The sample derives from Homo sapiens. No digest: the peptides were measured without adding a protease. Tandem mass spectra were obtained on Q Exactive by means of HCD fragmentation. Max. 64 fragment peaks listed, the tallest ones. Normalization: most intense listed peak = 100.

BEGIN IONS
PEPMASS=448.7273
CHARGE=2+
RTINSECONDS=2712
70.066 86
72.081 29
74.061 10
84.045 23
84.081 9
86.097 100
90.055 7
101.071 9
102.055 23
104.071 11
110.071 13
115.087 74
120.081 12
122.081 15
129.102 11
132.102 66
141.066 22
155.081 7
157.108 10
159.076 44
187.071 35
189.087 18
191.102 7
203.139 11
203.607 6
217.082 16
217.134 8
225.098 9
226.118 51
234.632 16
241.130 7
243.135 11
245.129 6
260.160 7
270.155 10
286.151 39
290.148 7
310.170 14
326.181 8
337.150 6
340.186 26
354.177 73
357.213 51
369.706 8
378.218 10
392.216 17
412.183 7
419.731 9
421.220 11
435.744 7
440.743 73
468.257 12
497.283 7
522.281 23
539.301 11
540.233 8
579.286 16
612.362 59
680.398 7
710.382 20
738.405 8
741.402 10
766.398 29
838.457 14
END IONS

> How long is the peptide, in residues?
It contains 9 residues.

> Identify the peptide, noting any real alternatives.
#1 GEPGAQPQL (confidence 0.98)

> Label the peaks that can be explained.
| m/z | ion |
|---|---|
| 70.07 | imm. P |
| 84.05 | imm. E-H2O |
| 86.10 | imm. L/I |
| 101.07 | imm. Q |
| 102.06 | imm. E |
| 132.10 | y1 |
| 159.08 | a2 |
| 187.07 | b2 |
| 226.12 | PGA internal |
| 243.14 | y2-NH3 |
| 260.16 | y2 |
| 340.19 | y3-NH3 |
| 354.18 | QPQ internal |
| 357.21 | y3 |
| 412.18 | b5 |
| 579.29 | PGAQPQ internal |
| 710.38 | y7 |

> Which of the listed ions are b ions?
b2 and b5.

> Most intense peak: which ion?
m/z: 86.097 | Ion: imm. L/I | Description: the immonium ion of leucine or isoleucine

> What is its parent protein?
Aladin (AAAS, Q9NRG9), residues 449 to 457.

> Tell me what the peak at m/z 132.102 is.
The peak at m/z 132.102 belongs to y1, i.e. the last residue (L), charge 1+.